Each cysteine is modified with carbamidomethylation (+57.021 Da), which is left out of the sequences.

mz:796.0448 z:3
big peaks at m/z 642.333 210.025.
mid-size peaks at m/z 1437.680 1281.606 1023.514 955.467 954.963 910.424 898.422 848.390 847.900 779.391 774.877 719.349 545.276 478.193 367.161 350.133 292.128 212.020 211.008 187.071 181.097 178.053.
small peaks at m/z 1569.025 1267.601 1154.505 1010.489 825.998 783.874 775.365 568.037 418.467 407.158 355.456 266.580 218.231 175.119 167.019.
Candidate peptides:
1) N(deam)AYQITEQGVEELMHPPSWR	0.98
Mods: deamidation on N1 | Chemical formula: C105H156N28O34S | Theoretical neutral mass: 2385.1059 Da | Precursor error: +2.8 ppm | Matched intensity: 48% | Cleavages seen: 13 of 19 | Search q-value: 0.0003
Annotated peaks:
m/z 642.333: y(5)
m/z 292.128: int. YQ
m/z 898.422: y(15)++
m/z 350.133: b(3)
m/z 779.391: y(6)
m/z 955.467: y(16)++ isotope
m/z 478.193: b(4)
m/z 1281.606: y(10)
m/z 910.424: y(7)
m/z 954.963: y(16)++
m/z 847.900: y(14)++
m/z 1437.680: y(12)
m/z 1023.514: y(8)
m/z 545.276: y(4)
m/z 187.071: b(2)
m/z 719.349: y(12)++
m/z 175.119: y(1)
m/z 1010.489: y(17)-NH3++

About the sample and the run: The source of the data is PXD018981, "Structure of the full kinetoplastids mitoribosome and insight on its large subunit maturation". The study's record names Leishmania tarentolae and Trypanosoma cruzi cruzi. Digestion was done with trypsin. The mass spectrometer used for acquisition was Q Exactive.